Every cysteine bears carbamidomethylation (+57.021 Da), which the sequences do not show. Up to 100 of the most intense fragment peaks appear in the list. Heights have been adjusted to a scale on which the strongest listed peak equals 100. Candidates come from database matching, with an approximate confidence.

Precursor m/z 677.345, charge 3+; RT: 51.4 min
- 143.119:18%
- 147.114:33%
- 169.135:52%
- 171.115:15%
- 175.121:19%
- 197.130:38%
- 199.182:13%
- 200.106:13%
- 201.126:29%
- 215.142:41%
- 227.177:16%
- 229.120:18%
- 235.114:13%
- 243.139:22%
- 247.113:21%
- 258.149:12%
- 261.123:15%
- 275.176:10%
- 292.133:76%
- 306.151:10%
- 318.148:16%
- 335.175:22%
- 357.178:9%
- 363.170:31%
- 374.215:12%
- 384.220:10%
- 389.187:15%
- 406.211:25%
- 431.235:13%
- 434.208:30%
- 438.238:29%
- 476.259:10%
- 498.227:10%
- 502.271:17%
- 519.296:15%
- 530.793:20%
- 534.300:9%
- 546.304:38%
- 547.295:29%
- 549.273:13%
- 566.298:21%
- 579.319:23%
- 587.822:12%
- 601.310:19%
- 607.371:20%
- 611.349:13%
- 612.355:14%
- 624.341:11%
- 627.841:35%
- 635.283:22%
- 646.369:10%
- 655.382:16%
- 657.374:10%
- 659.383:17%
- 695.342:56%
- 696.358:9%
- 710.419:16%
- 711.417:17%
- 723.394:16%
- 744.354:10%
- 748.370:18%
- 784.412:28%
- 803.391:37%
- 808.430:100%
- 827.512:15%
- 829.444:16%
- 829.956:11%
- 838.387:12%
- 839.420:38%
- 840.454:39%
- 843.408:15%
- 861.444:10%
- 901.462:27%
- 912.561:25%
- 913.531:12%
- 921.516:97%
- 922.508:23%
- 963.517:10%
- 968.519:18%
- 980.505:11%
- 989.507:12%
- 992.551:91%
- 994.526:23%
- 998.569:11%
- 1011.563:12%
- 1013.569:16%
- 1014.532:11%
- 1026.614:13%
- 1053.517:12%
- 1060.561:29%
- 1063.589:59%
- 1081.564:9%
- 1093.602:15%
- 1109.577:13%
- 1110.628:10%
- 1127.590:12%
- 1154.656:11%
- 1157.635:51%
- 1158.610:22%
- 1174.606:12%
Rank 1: VEPVCSGLQAQILHCYR
Confidence in the match: probable
Mods: only the fixed ones | Formula: C87H140N26O26S2 | Theoretical neutral mass: 2028.9874 Da | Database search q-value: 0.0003 | Organism: Homo sapiens | Precursor neutral mass: 2029.013 Da | Residues whose order the peaks leave open: V1-E2, P3-V4, C5-Q9, H14-Y16
Identified fragments: 175.121 y1 | 201.126 a2 | 229.120 b2 | 318.148 y4++ | 431.235 y6++ | 635.283 y4 | 748.370 y5 | 803.391 y13++ | 861.444 y6 | 901.462 y15++ | 989.507 y7 | 1060.561 y8

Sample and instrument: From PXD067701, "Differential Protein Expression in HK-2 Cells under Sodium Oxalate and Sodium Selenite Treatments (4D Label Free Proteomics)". The analysed material came from Homo sapiens. Experimental condition: strain: HK-2; material: cells. The digest was prepared with trypsin. Fragmentation by HCD; spectra measured on Q Exactive.